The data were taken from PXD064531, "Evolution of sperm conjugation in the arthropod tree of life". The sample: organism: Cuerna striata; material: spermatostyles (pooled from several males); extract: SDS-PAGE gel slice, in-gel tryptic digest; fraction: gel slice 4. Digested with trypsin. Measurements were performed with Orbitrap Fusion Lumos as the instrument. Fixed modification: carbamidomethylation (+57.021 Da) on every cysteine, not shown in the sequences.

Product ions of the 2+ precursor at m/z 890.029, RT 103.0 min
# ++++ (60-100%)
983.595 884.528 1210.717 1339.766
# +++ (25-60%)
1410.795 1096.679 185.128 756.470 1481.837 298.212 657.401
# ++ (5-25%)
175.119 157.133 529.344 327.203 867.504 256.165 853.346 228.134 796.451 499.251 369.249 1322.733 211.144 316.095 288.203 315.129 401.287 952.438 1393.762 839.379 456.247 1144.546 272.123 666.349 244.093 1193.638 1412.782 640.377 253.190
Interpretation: ALLAAENLVQVQQILR (prob. 99%)
Mods: none | Molecular formula: C79H139N23O23 | Calculated mass: 1778.0414 Da | Share of listed intensity explained: 92% | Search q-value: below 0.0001 | Neutral mass: 1778.043 Da | Stretches of unproven order: A1-L2
Annotation: y1 (175.119); y2 (288.203); y3 (401.287); y4 (529.344); y5 (657.401); y6 (756.470); y7 (884.528); y8 (983.595); y9 (1096.679); y10 (1210.717); y11 (1339.766); y12 (1410.795); y13 (1481.837); b2 (185.128); b3 (298.212); b4 (369.249); b8 (796.451); y5-NH3 (640.377); y7-NH3 (867.504); y11-NH3 (1322.733); y12-NH3 (1393.762); b7-NH3 (666.349); a2 (157.133); NL internal (228.134); EN internal (244.093); LAA internal (256.165); AAE internal (272.123); AEN internal (315.129); NLV internal (327.203); ENLV internal (456.247)